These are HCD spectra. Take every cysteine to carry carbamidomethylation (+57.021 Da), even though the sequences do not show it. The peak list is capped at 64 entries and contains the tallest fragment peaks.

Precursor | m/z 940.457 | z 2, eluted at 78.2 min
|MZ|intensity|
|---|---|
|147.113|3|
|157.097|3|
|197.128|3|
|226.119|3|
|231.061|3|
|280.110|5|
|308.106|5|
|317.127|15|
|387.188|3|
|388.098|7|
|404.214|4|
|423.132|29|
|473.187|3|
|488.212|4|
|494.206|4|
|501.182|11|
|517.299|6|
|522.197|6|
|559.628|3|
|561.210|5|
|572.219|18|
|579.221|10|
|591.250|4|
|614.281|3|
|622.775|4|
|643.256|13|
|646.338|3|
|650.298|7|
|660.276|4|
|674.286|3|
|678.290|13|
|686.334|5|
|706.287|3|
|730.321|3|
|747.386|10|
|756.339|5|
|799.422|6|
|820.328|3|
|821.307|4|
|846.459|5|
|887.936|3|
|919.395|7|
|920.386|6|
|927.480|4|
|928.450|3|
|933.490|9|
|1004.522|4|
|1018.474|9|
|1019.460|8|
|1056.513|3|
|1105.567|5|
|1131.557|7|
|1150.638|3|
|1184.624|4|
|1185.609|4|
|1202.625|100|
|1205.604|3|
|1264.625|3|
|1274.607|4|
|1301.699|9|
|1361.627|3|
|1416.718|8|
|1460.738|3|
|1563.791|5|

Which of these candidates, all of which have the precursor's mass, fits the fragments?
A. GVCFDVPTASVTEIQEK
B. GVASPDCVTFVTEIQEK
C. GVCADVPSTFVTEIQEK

Option A, GVCFDVPTASVTEIQEK.

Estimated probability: 99%
Fragment assignments: 1202.625 is y11 | 423.132 is internal CFD | 317.127 is b3 | 678.290 is b6 | 579.221 is b5 | 747.386 is y6 | 1301.699 is y12 | 933.490 is y8 | 1416.718 is y13 | 650.298 is a6 | 517.299 is y4 | 1563.791 is y14 | 308.106 is internal CF | 561.210 is b5-H2O | 846.459 is y7 | 280.110 is internal CF-CO | 1105.567 is y10 | 1184.624 is y11-H2O | 1185.609 is y11-NH3 | 1004.522 is y9 | 404.214 is y3 | 660.276 is b6-H2O | 197.128 is internal VP | 646.338 is y5 | 387.188 is y3-NH3 | 147.113 is y1 | 157.097 is b2